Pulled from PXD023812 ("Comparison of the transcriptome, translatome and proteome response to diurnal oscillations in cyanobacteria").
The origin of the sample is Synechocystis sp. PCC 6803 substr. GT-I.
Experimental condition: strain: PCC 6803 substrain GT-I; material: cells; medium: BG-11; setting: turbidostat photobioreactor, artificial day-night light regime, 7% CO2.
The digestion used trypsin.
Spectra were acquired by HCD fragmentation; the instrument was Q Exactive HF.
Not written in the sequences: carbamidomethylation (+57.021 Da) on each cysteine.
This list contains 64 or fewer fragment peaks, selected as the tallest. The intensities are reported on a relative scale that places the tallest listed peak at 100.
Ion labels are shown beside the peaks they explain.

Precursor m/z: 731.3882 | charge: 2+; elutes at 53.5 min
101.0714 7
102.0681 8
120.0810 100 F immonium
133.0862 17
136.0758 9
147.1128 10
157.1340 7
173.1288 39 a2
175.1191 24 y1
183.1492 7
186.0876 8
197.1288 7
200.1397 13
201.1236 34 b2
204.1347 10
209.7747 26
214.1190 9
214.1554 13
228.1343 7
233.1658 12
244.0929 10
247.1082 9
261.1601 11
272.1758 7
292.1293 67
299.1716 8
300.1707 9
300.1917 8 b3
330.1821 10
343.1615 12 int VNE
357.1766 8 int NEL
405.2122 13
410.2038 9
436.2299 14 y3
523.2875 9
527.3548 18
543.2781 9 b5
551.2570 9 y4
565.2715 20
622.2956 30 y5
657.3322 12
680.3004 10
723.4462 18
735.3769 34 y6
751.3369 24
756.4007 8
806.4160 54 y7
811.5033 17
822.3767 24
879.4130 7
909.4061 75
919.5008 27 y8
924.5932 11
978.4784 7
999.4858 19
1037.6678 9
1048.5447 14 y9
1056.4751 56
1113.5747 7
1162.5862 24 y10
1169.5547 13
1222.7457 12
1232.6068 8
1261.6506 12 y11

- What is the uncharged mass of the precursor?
  The value is 1460.762 Da, the product of (m/z − 1.00728) and 2.

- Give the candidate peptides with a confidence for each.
  SIVNELAIADNFR [confident]